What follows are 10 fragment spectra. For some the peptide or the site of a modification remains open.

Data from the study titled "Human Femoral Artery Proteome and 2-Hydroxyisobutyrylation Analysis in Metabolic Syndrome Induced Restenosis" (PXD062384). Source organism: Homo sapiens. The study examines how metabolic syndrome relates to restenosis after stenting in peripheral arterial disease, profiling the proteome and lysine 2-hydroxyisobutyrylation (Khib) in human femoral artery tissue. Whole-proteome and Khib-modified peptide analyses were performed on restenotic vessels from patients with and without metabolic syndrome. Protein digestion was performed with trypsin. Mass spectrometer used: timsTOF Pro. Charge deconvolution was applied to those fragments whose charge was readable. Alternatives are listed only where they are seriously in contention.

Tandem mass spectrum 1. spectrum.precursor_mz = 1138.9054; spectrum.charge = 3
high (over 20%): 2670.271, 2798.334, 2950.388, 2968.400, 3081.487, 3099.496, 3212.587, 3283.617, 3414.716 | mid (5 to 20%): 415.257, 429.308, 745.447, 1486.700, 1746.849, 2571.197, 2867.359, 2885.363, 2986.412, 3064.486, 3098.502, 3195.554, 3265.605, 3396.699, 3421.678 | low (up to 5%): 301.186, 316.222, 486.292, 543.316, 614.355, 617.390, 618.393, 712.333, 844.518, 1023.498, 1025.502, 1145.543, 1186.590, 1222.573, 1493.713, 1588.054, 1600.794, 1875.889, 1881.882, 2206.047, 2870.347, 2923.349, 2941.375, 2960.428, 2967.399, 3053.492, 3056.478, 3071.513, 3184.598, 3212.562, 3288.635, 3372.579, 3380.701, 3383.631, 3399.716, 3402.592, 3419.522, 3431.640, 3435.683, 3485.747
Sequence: YGVKPHDIFEANDLFENTNHTQVQSTLLAL, fairly confident
Modifications: none
Bonds covered: 12 of 29
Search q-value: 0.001
Precursor neutral mass: 3413.694 Da
Residues the ladder does not order: Y1-E10, A11-D13, L14-F15, N17-Q22
Peak identities:
ion	m/z
y3	316.222
int(STLL)	415.257
y4	429.308
y6	617.390
y7	745.447
y8	844.518
b10	1186.590
b13	1486.700
b26++	1493.713
b15	1746.849
b16	1875.889
b22	2571.197
b23	2670.271
b24	2798.334
b25-H2O	2867.359
b25	2885.363
b26-H2O	2968.400
b26	2986.412
a27	3071.513
b27-H2O	3081.487
b27	3099.496
a28	3184.598
b28-NH3	3195.554
b28	3212.562
b29-H2O	3265.605
b29	3283.617
precursor	3414.716

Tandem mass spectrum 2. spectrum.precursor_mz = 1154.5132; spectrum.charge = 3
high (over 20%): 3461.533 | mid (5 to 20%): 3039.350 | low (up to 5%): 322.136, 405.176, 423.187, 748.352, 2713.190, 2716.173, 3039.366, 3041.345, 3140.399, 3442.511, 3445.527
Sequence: TGYTPDITGTSC[Carbamidomethyl]VDLNEC[Carbamidomethyl]NQAPKPC[Carbamidomethyl]NFIC[Carbamidomethyl]K isolated at M+1, doubtful or TGYTPDITGTSC[Carbamidomethyl]VDLNEC[Carbamidomethyl]N[Deamidated]QAPKPC[Carbamidomethyl]NFIC[Carbamidomethyl]K, doubtful or TGYTPDITGTSC[Carbamidomethyl]VDLNEC[Carbamidomethyl]NQAPKPC[Carbamidomethyl]N[Deamidated]FIC[Carbamidomethyl]K, doubtful or TGYTPDITGTSC[Carbamidomethyl]VDLN[Deamidated]EC[Carbamidomethyl]NQAPKPC[Carbamidomethyl]NFIC[Carbamidomethyl]K, doubtful
Precursor neutral mass: 3460.518 Da (M+1 peak)
Peak identities (best match):
ion	m/z
b3	322.136
b4-H2O	405.176
b4	423.187
b7	748.352
y23	2713.190

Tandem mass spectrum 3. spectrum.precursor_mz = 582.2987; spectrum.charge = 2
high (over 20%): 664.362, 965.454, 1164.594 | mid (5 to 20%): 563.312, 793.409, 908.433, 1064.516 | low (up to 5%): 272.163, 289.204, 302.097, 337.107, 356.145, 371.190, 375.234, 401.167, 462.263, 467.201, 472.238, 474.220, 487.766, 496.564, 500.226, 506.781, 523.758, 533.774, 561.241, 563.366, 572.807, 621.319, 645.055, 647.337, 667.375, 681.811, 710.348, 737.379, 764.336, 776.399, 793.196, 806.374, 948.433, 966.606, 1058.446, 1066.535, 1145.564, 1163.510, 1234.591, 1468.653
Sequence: VVGDETTSSLR, confident
Modifications: none
Bonds covered: 8 of 10
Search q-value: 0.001
Precursor neutral mass: 1162.583 Da
Residues the ladder does not order: S9-R11
Peak identities:
ion	m/z
int(GDE)	302.097
b4	371.190
y3	375.234
int(VGDE)	401.167
y4	462.263
a5	472.238
y9-H2O++	474.220
b5	500.226
y10-H2O++	523.758
y5	563.312
y6-NH3	647.337
y6	664.362
y7	793.409
y8	908.433
y9-NH3	948.433
y9	965.454
y10	1064.516

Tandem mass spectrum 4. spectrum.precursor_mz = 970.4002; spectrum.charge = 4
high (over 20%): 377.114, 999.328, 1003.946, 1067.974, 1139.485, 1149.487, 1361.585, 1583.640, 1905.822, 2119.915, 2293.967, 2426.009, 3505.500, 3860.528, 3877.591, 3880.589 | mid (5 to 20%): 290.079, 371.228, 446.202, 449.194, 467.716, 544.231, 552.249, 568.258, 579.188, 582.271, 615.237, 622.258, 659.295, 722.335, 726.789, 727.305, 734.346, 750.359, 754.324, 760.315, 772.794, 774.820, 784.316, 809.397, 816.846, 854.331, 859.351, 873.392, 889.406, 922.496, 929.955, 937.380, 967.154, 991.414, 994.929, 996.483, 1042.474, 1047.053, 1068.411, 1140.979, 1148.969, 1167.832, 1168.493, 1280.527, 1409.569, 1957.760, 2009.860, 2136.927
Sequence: C[Carbamidomethyl]TDPKFQGQTC[Carbamidomethyl]EMC[Carbamidomethyl]QTC[Carbamidomethyl]LGVC[Carbamidomethyl]AEHKEC[Carbamidomethyl]VQC[Carbamidomethyl]R isolated at M+1, fairly confident
Modifications: carbamidomethylation on C1, carbamidomethylation on C11, carbamidomethylation on C14, carbamidomethylation on C17, carbamidomethylation on C21, carbamidomethylation on C27 and carbamidomethylation on C30
Bonds covered: 10 of 30
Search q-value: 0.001
Precursor neutral mass: 3877.572 Da (M+1 peak)
Residues the ladder does not order: C1-D3, P4-G8, Q9-T10, C11-E12, G19-R31
Peak identities:
ion	m/z
b3	377.114
b8++	467.716
b10++	582.271
b12++	726.789
y13++	816.846
y14++	873.392
y16-H2O++	994.929
y16++	1003.946
y17++	1067.974
y18-NH3++	1139.485
y28+++	1167.832
b13	1583.640
y15	1905.822
y19	2426.009
precursor	3877.591

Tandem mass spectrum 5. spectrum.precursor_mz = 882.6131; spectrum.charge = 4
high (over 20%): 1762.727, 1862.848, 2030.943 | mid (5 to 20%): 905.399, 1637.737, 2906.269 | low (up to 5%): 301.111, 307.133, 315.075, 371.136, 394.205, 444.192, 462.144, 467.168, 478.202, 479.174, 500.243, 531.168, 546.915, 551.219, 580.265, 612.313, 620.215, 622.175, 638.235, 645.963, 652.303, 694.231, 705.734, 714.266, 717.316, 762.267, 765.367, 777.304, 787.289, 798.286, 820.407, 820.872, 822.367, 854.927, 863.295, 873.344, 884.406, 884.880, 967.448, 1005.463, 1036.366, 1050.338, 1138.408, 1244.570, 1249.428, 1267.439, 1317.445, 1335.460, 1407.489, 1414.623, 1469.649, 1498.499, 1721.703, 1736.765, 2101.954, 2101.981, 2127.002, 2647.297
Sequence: GN[Ammonia-loss]C[Carbamidomethyl]FC[Carbamidomethyl]YGHASEC[Carbamidomethyl]APAPGAPAHAEGMVHGAC[Carbamidomethyl]IC[Carbamidomethyl]K, tentative
Precursor neutral mass: 3526.423 Da
Peak identities:
ion	m/z
b3	315.075
b4	462.144
y4	580.265
b5	622.175
y19++	967.448
y13	1469.649
y15	1637.737
y18	1862.848
y20	2030.943
y21	2101.981
y28	2906.269

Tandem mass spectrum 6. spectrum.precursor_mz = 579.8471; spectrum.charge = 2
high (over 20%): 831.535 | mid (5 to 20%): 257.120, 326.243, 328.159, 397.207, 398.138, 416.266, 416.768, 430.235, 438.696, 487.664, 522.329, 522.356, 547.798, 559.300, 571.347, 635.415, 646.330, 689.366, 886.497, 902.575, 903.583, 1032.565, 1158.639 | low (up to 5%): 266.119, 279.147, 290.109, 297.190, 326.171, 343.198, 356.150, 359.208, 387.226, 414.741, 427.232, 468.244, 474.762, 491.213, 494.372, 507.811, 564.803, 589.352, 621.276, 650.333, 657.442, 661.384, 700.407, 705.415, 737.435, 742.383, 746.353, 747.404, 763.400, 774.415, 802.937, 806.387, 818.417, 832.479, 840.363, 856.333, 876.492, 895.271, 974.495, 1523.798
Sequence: no confident match
Precursor neutral mass: 1157.680 Da

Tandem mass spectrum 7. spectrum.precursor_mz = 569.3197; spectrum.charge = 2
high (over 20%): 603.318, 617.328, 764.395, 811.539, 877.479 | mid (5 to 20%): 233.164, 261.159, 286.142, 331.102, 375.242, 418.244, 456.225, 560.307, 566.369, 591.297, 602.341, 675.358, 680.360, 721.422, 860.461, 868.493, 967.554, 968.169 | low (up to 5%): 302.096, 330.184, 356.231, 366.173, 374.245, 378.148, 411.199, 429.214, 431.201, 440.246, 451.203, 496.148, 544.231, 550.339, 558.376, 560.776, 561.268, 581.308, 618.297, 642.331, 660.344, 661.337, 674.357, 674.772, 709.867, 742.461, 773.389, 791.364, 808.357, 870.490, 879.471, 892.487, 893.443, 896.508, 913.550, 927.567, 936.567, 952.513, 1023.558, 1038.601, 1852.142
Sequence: FLLFGIQDGK, leaning
Precursor neutral mass: 1136.625 Da
Peak identities:
ion	m/z
a2	233.164
b2	261.159
b3-H2O	356.231
b3	374.245
y4-H2O	429.214
y5	560.307
y6	617.328
y7	764.395
y8-NH3	860.461
y8	877.479

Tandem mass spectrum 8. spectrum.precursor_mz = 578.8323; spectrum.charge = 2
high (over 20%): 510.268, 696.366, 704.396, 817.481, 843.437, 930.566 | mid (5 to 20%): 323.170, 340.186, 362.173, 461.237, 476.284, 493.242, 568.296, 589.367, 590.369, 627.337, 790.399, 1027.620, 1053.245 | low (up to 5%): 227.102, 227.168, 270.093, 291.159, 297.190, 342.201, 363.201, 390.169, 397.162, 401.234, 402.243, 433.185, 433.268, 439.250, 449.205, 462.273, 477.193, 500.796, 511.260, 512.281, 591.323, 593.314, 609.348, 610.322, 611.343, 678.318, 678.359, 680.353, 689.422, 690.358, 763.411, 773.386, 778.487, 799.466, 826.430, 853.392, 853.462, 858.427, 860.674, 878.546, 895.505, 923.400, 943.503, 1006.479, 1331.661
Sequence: [Delta:H(2)C(2)]-EAILDIITSR, leaning
Precursor neutral mass: 1155.650 Da
Peak identities:
ion	m/z
b2	227.102
b3	340.186
int(ILD)	342.201
y3	363.201
y4	476.284
b5	568.296
y5	589.367
y6	704.396
y7-H2O	799.466
y7	817.481
b8	895.505
y8	930.566

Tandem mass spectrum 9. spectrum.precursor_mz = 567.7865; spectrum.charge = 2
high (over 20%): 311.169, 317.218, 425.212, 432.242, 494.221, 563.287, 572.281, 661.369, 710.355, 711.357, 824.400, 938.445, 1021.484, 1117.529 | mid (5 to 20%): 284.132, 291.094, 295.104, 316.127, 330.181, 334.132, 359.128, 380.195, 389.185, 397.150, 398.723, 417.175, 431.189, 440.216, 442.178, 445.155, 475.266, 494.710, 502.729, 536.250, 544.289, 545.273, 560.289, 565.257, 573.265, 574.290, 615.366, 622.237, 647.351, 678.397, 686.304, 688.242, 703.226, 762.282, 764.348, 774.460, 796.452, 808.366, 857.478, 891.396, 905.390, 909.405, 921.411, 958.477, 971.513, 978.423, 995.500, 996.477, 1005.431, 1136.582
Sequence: [Delta:H(2)C(2)]-IGNNFMDGLK, fairly confident
Modifications: an acetaldehyde adduct on the N-terminus
Bonds covered: 6 of 9
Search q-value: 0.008
Precursor neutral mass: 1133.558 Da
Residues the ladder does not order: I1-G2, G8-K10
Peak identities:
ion	m/z
b3	311.169
y3	317.218
b4	425.212
y4	432.242
a5	544.289
y5-H2O	545.273
y5	563.287
b5	572.281
b6-NH3	686.304
y6	710.355
y7	824.400
y8-NH3	921.411
y8	938.445
y9-NH3	978.423

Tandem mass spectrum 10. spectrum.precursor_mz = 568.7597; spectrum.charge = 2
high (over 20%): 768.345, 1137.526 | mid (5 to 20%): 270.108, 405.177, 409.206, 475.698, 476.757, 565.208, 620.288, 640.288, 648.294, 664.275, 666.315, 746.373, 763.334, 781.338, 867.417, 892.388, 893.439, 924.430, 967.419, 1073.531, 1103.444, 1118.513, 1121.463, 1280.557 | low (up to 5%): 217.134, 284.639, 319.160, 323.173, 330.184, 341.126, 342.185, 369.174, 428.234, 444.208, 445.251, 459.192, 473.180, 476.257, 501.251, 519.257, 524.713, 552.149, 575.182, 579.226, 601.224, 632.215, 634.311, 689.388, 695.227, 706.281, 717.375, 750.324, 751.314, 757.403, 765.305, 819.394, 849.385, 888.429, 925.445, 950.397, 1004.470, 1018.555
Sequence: MIEVVC[Carbamidomethyl]N[Deamidated]DR, leaning
Precursor neutral mass: 1135.505 Da
Peak identities:
ion	m/z
a2	217.134
y3	405.177
y4	565.208
y5	664.275
y6	763.334
y7	892.388